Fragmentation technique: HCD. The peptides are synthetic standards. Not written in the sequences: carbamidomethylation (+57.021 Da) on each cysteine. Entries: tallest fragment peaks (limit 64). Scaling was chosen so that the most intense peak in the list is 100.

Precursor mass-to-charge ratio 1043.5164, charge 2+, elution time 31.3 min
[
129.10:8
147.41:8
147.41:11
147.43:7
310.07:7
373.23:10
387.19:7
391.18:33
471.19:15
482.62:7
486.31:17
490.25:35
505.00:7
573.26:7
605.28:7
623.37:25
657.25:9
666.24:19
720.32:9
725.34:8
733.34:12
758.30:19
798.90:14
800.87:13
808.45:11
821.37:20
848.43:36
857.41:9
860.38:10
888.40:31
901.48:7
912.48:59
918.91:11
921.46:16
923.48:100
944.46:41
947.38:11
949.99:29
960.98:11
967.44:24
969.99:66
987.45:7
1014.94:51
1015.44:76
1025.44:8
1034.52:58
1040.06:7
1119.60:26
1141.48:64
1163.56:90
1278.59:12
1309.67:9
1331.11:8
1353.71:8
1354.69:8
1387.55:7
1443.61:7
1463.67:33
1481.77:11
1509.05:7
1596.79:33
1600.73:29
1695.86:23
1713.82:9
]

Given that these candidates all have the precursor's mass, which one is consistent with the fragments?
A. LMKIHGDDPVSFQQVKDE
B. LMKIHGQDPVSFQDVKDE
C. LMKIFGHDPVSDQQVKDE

Candidate B. Matches (b and y ions) = 17 for A, 27 for B and 15 for C.

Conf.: 99%
Identified fragments: 391.18 y3 +KDE | 490.25 y4 +V | 605.28 y5 +D | 733.34 y6 +Q | 967.44 y8 +SF | 1163.56 y10 +PV | 1278.59 y11 +D | 1463.67 y13 +GQ | 1600.73 y14 +H | 800.87 y14(2+) | 1713.82 y15 +I | 857.41 y15(2+) | 921.46 y16(2+) +K | 373.23 b3 +LMK | 486.31 b4 +I | 623.37 b5 +H | 808.45 b7 +GQ | 923.48 b8 +D | 1119.60 b10 +PV | 1353.71 b12 +SF | 1481.77 b13 +Q | 1596.79 b14 +D | 798.90 b14(2+) | 1695.86 b15 +V | 848.43 b15(2+) | 912.48 b16(2+) +K | 969.99 b17(2+) +D | 960.98 b17-H2O(2+) | 1034.52 p-H2O(2+)